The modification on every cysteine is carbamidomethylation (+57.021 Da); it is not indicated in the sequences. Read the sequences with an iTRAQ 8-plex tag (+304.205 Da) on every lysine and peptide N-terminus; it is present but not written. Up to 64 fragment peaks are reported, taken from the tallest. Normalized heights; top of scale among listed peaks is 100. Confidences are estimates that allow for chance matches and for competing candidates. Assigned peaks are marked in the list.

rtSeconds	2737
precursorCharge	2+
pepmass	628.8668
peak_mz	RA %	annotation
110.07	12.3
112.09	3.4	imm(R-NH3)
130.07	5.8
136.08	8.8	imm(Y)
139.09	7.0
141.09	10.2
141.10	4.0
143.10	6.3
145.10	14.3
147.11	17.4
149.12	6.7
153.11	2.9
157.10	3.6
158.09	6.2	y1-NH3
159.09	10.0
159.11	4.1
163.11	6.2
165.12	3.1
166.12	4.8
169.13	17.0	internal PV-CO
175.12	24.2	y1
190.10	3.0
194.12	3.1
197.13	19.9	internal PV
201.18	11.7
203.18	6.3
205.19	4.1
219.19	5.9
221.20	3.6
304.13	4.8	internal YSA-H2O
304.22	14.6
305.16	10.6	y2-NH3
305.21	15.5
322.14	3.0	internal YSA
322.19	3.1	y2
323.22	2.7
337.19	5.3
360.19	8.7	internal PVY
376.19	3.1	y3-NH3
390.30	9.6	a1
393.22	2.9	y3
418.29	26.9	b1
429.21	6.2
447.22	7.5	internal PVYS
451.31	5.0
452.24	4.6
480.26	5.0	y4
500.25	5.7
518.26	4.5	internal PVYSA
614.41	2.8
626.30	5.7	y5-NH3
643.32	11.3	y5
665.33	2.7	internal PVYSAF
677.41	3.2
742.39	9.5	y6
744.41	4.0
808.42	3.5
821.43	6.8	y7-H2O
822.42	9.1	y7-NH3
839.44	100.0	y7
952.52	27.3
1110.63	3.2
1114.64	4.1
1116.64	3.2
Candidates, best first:
#1 IPVYSAFR - 99%
Formula: C53[13C]7H93N14[15N]O14
Error: -3.3 ppm
Intensity explained: 54%
Bonds covered: 7 of 7
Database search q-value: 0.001
Source protein: Endonuclease domain containing 1 (ENDOD1, A0A452EH56)
Protein positions: 75-82
Species: Capra hircus
Measured neutral mass: 1255.719 Da

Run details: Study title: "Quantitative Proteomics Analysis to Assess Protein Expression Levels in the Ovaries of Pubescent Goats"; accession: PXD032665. Sample: Capra hircus. The sample: strain: Anhui white goat; material: ovary; itraq mix: prepubertal and pubertal ovaries. enzyme=trypsin. The experiment used Q Exactive HF as its mass spectrometer.